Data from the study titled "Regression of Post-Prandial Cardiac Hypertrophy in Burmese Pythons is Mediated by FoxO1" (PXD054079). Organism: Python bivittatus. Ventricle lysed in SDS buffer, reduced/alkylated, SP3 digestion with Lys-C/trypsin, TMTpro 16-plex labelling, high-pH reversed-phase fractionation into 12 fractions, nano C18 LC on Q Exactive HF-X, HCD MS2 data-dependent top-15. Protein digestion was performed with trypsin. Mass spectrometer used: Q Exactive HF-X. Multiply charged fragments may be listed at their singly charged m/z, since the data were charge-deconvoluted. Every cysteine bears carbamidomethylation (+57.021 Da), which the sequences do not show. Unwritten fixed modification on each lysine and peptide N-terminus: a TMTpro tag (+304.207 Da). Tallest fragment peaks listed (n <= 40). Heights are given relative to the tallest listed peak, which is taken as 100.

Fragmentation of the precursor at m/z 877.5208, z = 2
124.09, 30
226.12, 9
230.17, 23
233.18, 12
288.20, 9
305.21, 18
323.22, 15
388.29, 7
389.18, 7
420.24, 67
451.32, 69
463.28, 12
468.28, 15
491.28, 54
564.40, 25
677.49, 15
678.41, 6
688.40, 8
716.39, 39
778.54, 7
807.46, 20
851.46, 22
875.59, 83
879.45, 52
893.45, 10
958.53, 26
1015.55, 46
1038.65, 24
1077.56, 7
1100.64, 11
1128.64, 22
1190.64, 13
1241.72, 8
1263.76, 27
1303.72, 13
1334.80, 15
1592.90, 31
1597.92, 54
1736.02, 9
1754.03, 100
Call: DAPQYPTLIK [very high]
Modifications: only the fixed ones; Formula: C69[13C]14H134N14[15N]4O22; Theoretical neutral mass: 1753.0271 Da; Intensity explained: 66%; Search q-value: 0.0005; Protein: Insulin-degrading enzyme (IDE, A0A9F5J2X2); Protein positions: 502-511; Observed mass: 1753.027 Da; Residues whose order the peaks leave open: P3-Q4
Peak annotations: 451.32 (y1) | 564.40 (y2) | 677.49 (y3) | 778.54 (y4) | 875.59 (y5) | 1038.65 (y6) | 1263.76 (y8) | 1334.80 (y9) | 420.24 (b1) | 491.28 (b2) | 716.39 (b4) | 879.45 (b5) | 1077.56 (b7) | 1190.64 (b8) | 1303.72 (b9) | 463.28 (a2) | 688.40 (a4) | 851.46 (a5) | 1754.03 (parent) | 226.12 (PQ internal) | 389.18 (PQY internal) | 305.21 (intact tag)